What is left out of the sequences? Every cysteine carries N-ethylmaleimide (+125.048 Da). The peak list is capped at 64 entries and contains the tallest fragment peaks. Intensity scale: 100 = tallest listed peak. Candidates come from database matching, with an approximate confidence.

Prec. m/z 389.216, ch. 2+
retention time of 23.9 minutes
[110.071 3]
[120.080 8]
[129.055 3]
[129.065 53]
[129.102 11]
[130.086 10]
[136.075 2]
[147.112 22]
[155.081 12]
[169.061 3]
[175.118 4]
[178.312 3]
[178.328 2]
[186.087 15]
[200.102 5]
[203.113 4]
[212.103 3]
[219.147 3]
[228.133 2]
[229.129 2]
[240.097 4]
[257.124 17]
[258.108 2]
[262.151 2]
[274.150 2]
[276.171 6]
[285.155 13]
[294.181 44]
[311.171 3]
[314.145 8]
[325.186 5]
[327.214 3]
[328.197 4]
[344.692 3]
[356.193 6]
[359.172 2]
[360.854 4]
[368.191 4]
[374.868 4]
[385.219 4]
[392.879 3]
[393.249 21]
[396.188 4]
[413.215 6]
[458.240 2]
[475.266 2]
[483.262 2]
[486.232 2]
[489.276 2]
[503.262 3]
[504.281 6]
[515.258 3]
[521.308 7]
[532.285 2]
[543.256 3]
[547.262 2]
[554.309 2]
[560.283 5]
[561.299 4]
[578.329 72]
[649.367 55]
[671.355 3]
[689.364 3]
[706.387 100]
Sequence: AGAGQVFK [99%]
Molecular formula: C35H56N10O10
Neutral mass: 776.417 Da
Residues the ladder does not order: none
Peak labels: imm F (120.080); b2 (129.065); y1-H2O (129.102); y1-NH3 (130.086); y1 (147.112); internal GQ (186.087); b3 (200.102); internal QV (228.133); a4 (229.129); b4 (257.124); y2-H2O (276.171); internal GQV (285.155); y2 (294.181); internal GAGQ (314.145); y6++ (325.186); internal AGQV (356.193); y3 (393.249); y4-NH3 (504.281); y4 (521.308); y5-NH3 (561.299); y5 (578.329); y6 (649.367); y7-NH3 (689.364); y7 (706.387)

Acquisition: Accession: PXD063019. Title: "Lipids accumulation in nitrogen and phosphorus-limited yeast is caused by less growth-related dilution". The study covers Yarrowia lipolytica and Rhodotorula toruloides. Sample conditions: strain: IFO0880; material: cells; method: label-free data-dependent acquisition, Orbitrap Fusion Lumos. The digest was prepared with trypsin. These are HCD spectra.